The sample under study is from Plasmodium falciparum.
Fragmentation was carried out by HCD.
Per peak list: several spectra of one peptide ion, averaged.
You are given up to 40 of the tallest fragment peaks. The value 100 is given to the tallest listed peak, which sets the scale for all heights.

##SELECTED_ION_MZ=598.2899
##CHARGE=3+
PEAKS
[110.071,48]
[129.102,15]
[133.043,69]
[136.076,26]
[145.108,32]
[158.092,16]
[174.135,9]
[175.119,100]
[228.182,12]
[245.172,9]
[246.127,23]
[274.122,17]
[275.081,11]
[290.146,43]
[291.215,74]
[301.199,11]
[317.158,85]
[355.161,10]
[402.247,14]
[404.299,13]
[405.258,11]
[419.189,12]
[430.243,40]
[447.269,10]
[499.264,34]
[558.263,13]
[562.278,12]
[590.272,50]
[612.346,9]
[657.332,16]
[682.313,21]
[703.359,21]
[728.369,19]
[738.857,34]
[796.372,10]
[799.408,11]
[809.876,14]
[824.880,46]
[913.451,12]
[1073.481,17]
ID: (itraq4)-GDIC(cam)IC(cam)NAAVREDR 99%
Elemental formula: C68[13C]3H121N24[15N]O25S2
Calculated mass: 1791.8478 Da
Share of listed intensity explained: 69%
Protein match: Purine nucleoside phosphorylase (PNP, Q8I3X4)
Labelled peaks: 175.119 is y1 +R; 290.146 is y2 +D; 419.189 is y3 +E; 682.313 is y11++; 738.857 is y12++ +I; 796.372 is y13++ +D; 317.158 is b2 +(itraq4)-GD; 430.243 is b3 +I; 590.272 is b4 +C(cam); 703.359 is b5 +I; 809.876 is b13++; 158.092 is y1-NH3; 558.263 is y4-NH3; 657.332 is y5-NH3; 728.369 is y6-NH3; 799.408 is y7-NH3; 913.451 is y8-NH3; 1073.481 is y9-NH3; 174.135 is a1; 402.247 is a3; 562.278 is a4; 246.127 is int. IC(cam)-CO; 274.122 is int. IC(cam); 275.081 is int. C(cam)N; 133.043 is imm. C(cam); 145.108 is cleaved tag